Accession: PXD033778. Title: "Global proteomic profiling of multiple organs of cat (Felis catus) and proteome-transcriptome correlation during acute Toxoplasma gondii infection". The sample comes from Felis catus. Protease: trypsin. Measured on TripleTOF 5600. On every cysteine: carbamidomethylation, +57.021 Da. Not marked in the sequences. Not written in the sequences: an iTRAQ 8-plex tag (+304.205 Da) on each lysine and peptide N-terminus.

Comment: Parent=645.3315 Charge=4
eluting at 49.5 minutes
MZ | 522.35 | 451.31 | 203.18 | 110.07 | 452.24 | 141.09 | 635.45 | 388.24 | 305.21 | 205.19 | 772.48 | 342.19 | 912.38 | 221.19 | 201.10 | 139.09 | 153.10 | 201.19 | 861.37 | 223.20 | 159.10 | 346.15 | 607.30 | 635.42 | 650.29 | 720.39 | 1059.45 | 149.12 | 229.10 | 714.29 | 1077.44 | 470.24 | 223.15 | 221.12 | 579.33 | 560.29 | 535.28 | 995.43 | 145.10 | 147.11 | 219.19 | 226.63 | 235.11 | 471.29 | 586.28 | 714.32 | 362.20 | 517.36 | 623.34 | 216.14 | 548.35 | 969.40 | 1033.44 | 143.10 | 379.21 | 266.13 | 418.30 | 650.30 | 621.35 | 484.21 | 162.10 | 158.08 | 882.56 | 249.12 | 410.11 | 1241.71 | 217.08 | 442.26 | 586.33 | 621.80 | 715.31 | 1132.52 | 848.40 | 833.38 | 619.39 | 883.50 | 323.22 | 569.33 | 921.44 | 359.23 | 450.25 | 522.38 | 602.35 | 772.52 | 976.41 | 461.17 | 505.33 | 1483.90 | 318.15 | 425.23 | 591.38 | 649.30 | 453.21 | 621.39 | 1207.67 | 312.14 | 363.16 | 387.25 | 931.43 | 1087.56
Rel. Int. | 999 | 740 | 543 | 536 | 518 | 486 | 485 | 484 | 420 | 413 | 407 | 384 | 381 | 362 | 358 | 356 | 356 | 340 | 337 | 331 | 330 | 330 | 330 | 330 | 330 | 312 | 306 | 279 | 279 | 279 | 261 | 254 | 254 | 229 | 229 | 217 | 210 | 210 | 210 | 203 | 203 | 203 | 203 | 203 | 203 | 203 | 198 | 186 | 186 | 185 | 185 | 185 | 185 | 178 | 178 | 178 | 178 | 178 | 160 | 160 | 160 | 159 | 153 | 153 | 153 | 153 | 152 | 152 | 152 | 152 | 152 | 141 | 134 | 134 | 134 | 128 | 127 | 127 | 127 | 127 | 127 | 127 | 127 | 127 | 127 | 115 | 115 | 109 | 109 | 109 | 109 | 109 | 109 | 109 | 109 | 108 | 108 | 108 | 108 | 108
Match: M(+15.99)M(+15.99)DFDTFLPMLQHIAK [99%]
Modified residues: oxidation on M1 and oxidation on M2; Formula: C102[13C]14H184N26[15N]2O31S3; Calculated monoisotopic mass: 2577.3255 Da; Precursor error: -11.1 ppm; Share of listed intensity explained: 28%; Bond coverage: 10 of 15; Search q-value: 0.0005; Protein's organism: Felis catus; Precursor neutral mass: 2577.297 Da
Peak assignments: 110.07: immonium H | 305.21: intact tag | 442.26: y5-17(2+) | 451.31: y1 | 452.24: b1 | 470.24: internal-PMLQ | 505.33: y2-17 | 522.35: y2 | 535.28: b2-64 | 635.45: y3 | 650.30: b3-64 | 714.32: b3 | 772.48: y4 | 833.38: a4 | 861.37: b4 | 976.41: b5 | 1059.45: b6-18 | 1077.44: b6 | 1241.71: y8